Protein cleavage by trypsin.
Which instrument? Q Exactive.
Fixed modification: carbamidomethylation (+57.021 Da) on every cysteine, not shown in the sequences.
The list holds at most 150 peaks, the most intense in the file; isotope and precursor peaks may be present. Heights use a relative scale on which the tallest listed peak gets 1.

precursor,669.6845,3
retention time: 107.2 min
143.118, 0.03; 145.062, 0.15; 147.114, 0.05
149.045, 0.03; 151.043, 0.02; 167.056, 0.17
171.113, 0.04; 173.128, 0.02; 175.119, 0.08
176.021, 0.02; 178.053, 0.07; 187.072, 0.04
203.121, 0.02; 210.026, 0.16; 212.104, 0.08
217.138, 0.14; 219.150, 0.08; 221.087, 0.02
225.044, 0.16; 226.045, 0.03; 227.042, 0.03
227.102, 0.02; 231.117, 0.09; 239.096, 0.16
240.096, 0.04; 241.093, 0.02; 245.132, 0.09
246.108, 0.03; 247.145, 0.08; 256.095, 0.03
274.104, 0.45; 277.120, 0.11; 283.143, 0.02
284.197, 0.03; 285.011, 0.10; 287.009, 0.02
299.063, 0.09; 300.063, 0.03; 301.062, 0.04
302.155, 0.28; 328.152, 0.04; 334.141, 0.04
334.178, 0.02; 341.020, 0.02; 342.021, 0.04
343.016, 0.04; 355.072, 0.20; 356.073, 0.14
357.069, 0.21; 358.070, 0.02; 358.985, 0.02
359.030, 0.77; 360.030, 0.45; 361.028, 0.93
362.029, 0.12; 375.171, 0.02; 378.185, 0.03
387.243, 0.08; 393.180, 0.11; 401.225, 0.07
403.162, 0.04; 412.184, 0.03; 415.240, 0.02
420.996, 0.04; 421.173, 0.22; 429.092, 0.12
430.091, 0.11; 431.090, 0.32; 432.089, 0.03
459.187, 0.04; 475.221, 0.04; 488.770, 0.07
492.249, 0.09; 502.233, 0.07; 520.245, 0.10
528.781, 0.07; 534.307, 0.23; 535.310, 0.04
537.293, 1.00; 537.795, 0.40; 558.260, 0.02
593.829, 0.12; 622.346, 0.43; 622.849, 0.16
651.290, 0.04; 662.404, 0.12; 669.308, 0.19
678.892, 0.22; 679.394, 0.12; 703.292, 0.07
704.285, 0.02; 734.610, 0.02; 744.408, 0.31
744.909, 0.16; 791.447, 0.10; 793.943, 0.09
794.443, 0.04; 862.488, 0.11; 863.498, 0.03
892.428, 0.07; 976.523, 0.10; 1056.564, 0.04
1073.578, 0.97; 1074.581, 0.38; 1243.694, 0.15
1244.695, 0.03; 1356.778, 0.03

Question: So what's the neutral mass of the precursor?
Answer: 2006.032 Da, i.e. (m/z − 1.00728) × 3.

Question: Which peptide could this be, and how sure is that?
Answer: SGEFVMIGLPNAEKPVYR
Estimated confidence: 99%

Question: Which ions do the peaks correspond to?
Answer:
| m/z | ion |
|---|---|
| 175.119 | y1 |
| 534.307 | y4 |
| 662.404 | y5 |
| 791.447 | y6 |
| 862.488 | y7 |
| 976.523 | y8 |
| 488.770 | y8²⁺ |
| 1073.578 | y9 |
| 537.293 | y9²⁺ |
| 593.829 | y10²⁺ |
| 1243.694 | y11 |
| 622.346 | y11²⁺ |
| 1356.778 | y12 |
| 678.892 | y12²⁺ |
| 744.408 | y13²⁺ |
| 793.943 | y14²⁺ |
| 145.062 | b2 |
| 274.104 | b3 |
| 421.173 | b4 |
| 520.245 | b5 |
| 651.290 | b6 |
| 1056.564 | y9-NH3 |
| 528.781 | y9-NH3²⁺ |
| 256.095 | b3-H2O |
| 403.162 | b4-H2O |
| 502.233 | b5-H2O |
| 246.108 | a3 |
| 393.180 | a4 |
| 492.249 | a5 |
| 143.118 | internal IG-CO |
| 171.113 | internal IG |
| 187.072 | internal GE |
| 203.121 | internal VM-CO |
| 212.104 | internal PN |
| 217.138 | internal MI-CO |
| 219.150 | internal FV-CO |
| 231.117 | internal VM |
| 245.132 | internal MI |
| 247.145 | internal FV |
| 277.120 | internal EF |
| 283.143 | internal PNA |
| 284.197 | internal IGL |
| 302.155 | internal MIG |
| 334.141 | internal GEF |
| 378.185 | internal FVM |
| 401.225 | internal VMIG |
| 412.184 | internal PNAE |
| 415.240 | internal MIGL |
| 535.310 | y4 M+1 |
| 537.795 | y9²⁺ M+1 |
| 622.849 | y11²⁺ M+1 |
| 679.394 | y12²⁺ M+1 |
| 744.909 | y13²⁺ M+1 |
| 794.443 | y14²⁺ M+1 |
| 863.498 | y7 M+1 |
| 1074.581 | y9 M+1 |
| 1244.695 | y11 M+1 |

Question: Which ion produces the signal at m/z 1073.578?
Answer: m/z 1073.578: y9, the last 9 residues (PNAEKPVYR), charge 1+.

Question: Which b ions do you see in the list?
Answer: b2, b3, b4, b5 and b6.

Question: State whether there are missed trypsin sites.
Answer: No, none.